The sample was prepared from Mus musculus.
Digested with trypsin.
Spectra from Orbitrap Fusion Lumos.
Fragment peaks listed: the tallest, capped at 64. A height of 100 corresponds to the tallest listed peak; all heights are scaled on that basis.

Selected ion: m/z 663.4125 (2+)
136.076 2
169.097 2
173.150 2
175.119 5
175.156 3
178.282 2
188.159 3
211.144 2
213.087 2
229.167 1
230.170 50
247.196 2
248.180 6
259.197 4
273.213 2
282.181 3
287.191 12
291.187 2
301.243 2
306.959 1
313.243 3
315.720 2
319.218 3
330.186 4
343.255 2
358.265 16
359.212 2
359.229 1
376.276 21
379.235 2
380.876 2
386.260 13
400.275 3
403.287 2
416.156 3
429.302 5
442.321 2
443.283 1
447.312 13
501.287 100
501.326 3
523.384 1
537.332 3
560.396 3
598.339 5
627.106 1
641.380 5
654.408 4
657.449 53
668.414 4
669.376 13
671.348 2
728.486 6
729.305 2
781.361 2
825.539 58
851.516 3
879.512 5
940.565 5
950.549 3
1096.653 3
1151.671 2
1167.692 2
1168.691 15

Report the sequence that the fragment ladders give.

The precursor appears at m/z 663.4125 with charge 2+; its neutral mass is 1324.810 Da.

The y series is read from the C-terminus and starts from water plus a proton (19.018):
y1 376.276: +357.258 = K(+229.16)
y2 447.312: +71.036 = A
y3 560.396: +113.084 = L/I
y4 657.449: +97.053 = P
y5 728.486: +71.037 = A
y6 825.539: +97.053 = P
y7 940.565: +115.026 = D
The gap from the last y ion to the whole peptide (MH+) is 385.25, which corresponds to a gap consistent with R, or G + V, after taking off the terminal +229.16

b series, N-terminal residue first, counted from a proton (1.007):
b1 287.191: +286.184 = G with the terminal +229.16
b2 386.260: +99.069 = V
b3 501.287: +115.027 = D
b4 598.339: +97.052 = P
b5 669.376: +71.037 = A
b7 879.512: +210.136 = a gap consistent with L/I + P
b8 950.549: +71.037 = A
Gap from the last b ion to MH+ - H2O: 357.26 = K(+229.16)

The peptide in the match is [TMT6plex]-GVDPAPLAK[TMT6plex], at 1324.812 Da by calculation. The ladders do not distinguish L from I.

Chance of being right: 99%
Peak identities: 169.097 internal PA, 211.144 internal PL, 213.087 internal DP, 230.170 cleaved tag, 259.197 a1, 282.181 internal APL, 287.191 b1, 358.265 a2, 376.276 y1, 379.235 internal PAPL, 386.260 b2, 429.302 y2-H2O, 447.312 y2, 501.287 b3, 560.396 y3, 598.339 b4, 641.380 a5, 654.408 parent-H2O²⁺, 657.449 y4, 669.376 b5, 728.486 y5, 825.539 y6, 851.516 a7, 879.512 b7, 940.565 y7, 950.549 b8